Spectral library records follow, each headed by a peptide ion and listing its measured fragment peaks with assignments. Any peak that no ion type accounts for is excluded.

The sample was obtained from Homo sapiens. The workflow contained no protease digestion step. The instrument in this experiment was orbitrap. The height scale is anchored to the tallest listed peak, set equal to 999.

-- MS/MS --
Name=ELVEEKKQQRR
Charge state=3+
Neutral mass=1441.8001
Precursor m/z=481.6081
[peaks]
102.054  25 [a_1], 175.119  51 [y_1], 201.124  11 [int. VE-CO], 215.139  151 [a_2], 225.123  26 [b_2-H2O], 229.119  14 [int. VE], 243.134  46 [b_2], 324.195  18 [b_3-H2O],
358.219  20 [y_5++], 413.755  12 [y_6-NH3++], 477.787  17 [y_7-H2O++], 542.802  31 [y_8-NH3++], 587.333  10 [y_4], 591.841  18 [y_9-H2O++], 843.528  136 [y_6], 955.548  25 [y_7-NH3],
972.572  250 [y_7], 1083.593  232 [y_8-H2O], 1101.615  703 [y_8], 1183.655  88 [y_9-NH3], 1200.683  999 [y_9], 1313.766  105 [y_10]
Probability: 99%

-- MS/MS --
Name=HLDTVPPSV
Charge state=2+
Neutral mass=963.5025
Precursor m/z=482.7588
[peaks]
70.064  999 [immonium P], 72.082  573 [immonium V], 74.061  42 [immonium T], 86.097  499 [immonium L/I], 110.072  230 [immonium H], 118.087  122 [y_1], 157.097  76 [int. PS-CO], 185.093  141 [int. PS],
187.108  104 [y_2-H2O], 195.113  82 [int. PP], 197.129  16 [int. VP], 205.118  60 [y_2], 223.156  168 [a_2], 251.151  396 [b_2], 264.135  32 [int. PPS-H2O], 282.145  115 [int. PPS],
284.162  33 [y_3-H2O], 302.172  408 [y_3], 348.167  16 [b_3-H2O], 366.179  16 [b_3], 381.214  172 [y_4-H2O], 399.225  935 [y_4], 424.220  27 [b_8++], 449.213  66 [b_4-H2O],
467.228  34 [b_4], 548.288  156 [b_5-H2O], 566.303  459 [b_5]
Probability: 99%

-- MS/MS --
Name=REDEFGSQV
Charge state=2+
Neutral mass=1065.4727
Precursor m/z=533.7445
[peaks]
84.045  269 [immonium E-H2O], 88.041  19 [immonium D], 101.072  373 [immonium Q], 102.056  28 [immonium E], 112.087  21 [immonium R-NH3], 118.087  485 [y_1], 120.081  562 [immonium F], 127.051  82 [int. GS-H2O],
145.061  123 [int. GS], 198.088  67 [int. SQ-H2O], 205.098  52 [int. FG], 216.098  158 [int. SQ], 228.135  282 [y_2-H2O], 229.119  391 [y_2-NH3], 246.145  93 [y_2], 316.150  167 [y_3-NH3],
367.658  78 [b_6++], 383.165  22 [b_3-H2O], 401.178  249 [b_3], 402.174  46 [b_7-H2O++], 411.177  17 [b_7++], 466.197  31 [b_8-H2O++], 502.228  92 [a_4], 512.206  24 [b_4-H2O],
530.221  912 [b_4], 649.292  127 [a_5], 659.283  24 [b_5-H2O], 677.291  635 [b_5], 734.312  999 [b_6], 803.331  507 [b_7-H2O], 821.339  574 [b_7], 921.411  279 [a_8],
949.403  427 [b_8]
Probability: 99%

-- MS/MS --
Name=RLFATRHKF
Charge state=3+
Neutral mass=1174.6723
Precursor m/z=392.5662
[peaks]
84.082  592 [immonium K-NH3], 86.097  150 [immonium L/I], 101.108  13 [immonium K], 110.072  170 [immonium H], 120.081  722 [immonium F], 166.087  161 [y_1], 270.193  59 [b_2], 277.157  16 [y_2-NH3],
294.182  32 [y_2], 417.262  59 [b_3], 433.248  48 [b_7-NH3++], 488.298  32 [b_4], 589.342  21 [b_5], 688.397  17 [y_5], 728.420  18 [b_6-NH3], 741.421  32 [y_6-H2O],
745.446  296 [b_6], 759.428  30 [y_6], 865.477  12 [b_7-NH3], 882.507  266 [b_7], 993.575  166 [b_8-NH3], 1010.603  999 [b_8], 1175.679  656 [p]
Probability: 99%